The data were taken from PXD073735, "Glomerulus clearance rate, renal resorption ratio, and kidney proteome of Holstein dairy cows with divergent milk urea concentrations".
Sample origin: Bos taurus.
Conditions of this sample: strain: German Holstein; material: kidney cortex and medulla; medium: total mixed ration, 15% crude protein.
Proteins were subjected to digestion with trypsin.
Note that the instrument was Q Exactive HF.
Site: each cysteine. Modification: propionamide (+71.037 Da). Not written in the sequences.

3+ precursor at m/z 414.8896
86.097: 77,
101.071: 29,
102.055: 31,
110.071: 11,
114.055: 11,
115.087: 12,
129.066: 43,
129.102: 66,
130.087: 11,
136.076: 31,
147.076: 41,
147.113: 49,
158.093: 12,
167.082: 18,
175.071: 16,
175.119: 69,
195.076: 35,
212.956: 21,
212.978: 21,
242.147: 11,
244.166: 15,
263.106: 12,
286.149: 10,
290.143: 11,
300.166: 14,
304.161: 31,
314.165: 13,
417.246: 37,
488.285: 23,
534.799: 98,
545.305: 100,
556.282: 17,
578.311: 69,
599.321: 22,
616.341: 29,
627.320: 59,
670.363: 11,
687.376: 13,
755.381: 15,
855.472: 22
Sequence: SSGRPAAAGALER
Conf.: 99%
Elemental formula: C50H87N19O18
Calculated monoisotopic mass: 1241.6476 Da
Error: -0.5 ppm
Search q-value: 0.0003
Protein: Malonyl-CoA decarboxylase, mitochondrial (MLYCD, A5PJC5)
Location: 31-43
Neutral mass: 1241.647 Da
Cleavage: one end was not made by the enzyme
Residues the ladder does not order: G3-R4, P5-A6
Interpreted peaks:
86.097 L/I immonium
101.071 int AG-CO
102.055 E immonium
129.066 int AG
147.076 a2
158.093 y1-NH3
175.071 b2
175.119 y1
286.149 y2-H2O
304.161 y2
314.165 b7 2+
417.246 y3
488.285 y4
534.799 y11 2+
545.305 y5
556.282 b6
578.311 y12 2+
599.321 y6-NH3
616.341 y6
627.320 b7
687.376 y7
755.381 b9
855.472 y9